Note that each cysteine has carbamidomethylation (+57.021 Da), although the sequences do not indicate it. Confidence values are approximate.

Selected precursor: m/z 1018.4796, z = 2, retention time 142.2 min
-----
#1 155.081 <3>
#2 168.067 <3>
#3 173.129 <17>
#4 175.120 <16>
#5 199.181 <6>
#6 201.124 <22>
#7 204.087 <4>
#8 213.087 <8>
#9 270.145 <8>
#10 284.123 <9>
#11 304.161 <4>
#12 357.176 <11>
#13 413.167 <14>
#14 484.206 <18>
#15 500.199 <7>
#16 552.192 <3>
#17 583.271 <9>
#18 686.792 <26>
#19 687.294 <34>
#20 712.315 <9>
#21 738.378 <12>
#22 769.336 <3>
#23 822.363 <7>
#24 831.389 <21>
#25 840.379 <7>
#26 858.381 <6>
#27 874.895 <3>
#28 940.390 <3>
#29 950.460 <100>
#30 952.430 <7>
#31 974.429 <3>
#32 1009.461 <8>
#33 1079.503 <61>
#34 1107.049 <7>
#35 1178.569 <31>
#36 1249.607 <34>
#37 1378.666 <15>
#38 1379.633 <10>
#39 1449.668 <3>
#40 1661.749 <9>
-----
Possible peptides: {"SLSSPDAEAVEPDFSSIER": "very strong, 99%"}
Monoisotopic mass: 2034.9382 Da
Precursor mass error: +3.2 ppm
Matched intensity: 77%
Bonds covered: 12 of 18
Protein match: Inverted formin-2 (INF2, Q27J81)
Protein's organism: Homo sapiens
Peak labels:
950.460: y8
1079.503: y9
1249.607: y11
1178.569: y10
201.124: b2
831.389: y15(2+)
484.206: PDAEA internal
173.129: a2
175.120: y1
1378.666: y12
413.167: PDAE internal
738.378: y6
357.176: b4-H2O
1661.749: y15
583.271: PDAEAV internal
284.123: PDA internal
270.145: b3-H2O
213.087: PD internal
1009.461: precursor-H2O(2+)
840.379: b9-H2O
858.381: b9
304.161: y2
769.336: b8-H2O
1449.668: y13
874.895: y16(2+)

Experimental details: The specimen is from Homo sapiens. Recorded for this sample: material: colorectal tissue, microdissected cells (FFPE); clinical group: normal mucosa. Ions fragmented via HCD.